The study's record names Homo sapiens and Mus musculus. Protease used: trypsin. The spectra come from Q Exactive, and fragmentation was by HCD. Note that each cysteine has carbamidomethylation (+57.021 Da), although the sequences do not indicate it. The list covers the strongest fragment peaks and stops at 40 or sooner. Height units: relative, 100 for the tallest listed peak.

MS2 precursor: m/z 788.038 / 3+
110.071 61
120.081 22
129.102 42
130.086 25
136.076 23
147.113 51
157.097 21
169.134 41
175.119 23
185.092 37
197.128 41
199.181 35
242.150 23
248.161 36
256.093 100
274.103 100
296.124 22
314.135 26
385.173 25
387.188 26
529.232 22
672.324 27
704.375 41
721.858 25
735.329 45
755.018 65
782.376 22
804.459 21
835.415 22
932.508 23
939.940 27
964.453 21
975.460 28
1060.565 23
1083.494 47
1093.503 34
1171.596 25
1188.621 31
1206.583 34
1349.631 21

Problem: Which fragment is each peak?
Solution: immonium H (110.071), immonium F (120.081), y1-H2O (129.102), y1-NH3 (130.086), y1 (147.113), PS-CO internal (157.097), a2 (169.134), PS internal (185.092), b2 (197.128), y2 (248.161), GES-H2O internal (256.093), GES internal (274.103), PSE-H2O internal (296.124), PSE internal (314.135), PSEA internal (385.173), y12++ (672.324), y13++ (721.858), y21+++ (755.018), y8 (835.415), y17++ (939.940), y9 (964.453), y18++ (975.460), y20++ (1083.494), y10 (1093.503), y11 (1206.583)

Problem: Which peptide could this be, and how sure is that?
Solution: VPSEASFSDVHLEEGESNSLTK
Est. probability: 99%